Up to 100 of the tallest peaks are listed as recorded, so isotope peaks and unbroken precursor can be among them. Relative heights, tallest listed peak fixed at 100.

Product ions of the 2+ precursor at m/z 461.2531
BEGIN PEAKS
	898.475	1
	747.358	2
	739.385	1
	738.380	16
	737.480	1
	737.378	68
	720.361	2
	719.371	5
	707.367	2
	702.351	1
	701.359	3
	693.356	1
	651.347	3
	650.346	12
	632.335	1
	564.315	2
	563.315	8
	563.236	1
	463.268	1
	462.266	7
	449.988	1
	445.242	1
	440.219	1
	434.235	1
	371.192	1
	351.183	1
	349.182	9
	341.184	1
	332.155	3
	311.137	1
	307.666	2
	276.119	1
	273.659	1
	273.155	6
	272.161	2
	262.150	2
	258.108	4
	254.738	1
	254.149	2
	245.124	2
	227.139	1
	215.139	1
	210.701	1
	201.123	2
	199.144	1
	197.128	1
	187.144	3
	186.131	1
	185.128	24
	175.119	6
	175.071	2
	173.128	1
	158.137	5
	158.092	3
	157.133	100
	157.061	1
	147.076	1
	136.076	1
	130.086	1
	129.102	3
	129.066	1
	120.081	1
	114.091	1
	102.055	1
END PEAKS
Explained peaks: 175.119 y1, 262.150 y2, 349.182 y3, 563.315 y5, 650.346 y6, 737.378 y7, 185.128 b2, 272.161 b3, 158.092 y1-NH3, 245.124 y2-NH3, 332.155 y3-NH3, 445.242 y4-NH3, 273.155 y5-H2O^2+, 632.335 y6-H2O, 719.371 y7-H2O, 254.149 b3-H2O, 341.184 b4-H2O, 157.133 a2, 147.076 SS-CO internal, 157.061 SS-H2O internal, 173.128 IS-CO internal, 175.071 SS internal, 187.144 TL-CO internal, 197.128 TL-H2O internal, 201.123 IS internal, 215.139 TL internal, 258.108 SST-H2O internal, 276.119 SST internal, 158.137 a2 isotope, 186.131 b2 isotope, 273.659 y5-H2O^2+ isotope, 564.315 y5 isotope, 651.347 y6 isotope, 738.380 y7 isotope, 739.385 y7 2nd isotope
First choice: AISSTLSSR
Posterior probability: 99%
Molecular formula: C37H68N12O15
Precursor error: -1.2 ppm
Explained intensity: 87%
Species: Salmo salar
Neutral mass: 920.492 Da
Residues the ladder does not order: A1-I2, T5-L6

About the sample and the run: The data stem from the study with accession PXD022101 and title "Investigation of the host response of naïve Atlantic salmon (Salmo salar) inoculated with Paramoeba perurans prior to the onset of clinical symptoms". The sample derives from Salmo salar. Conditions of this sample: material: blood serum. Proteolysis: trypsin. Fragmentation was carried out by HCD, with Q Exactive as the instrument.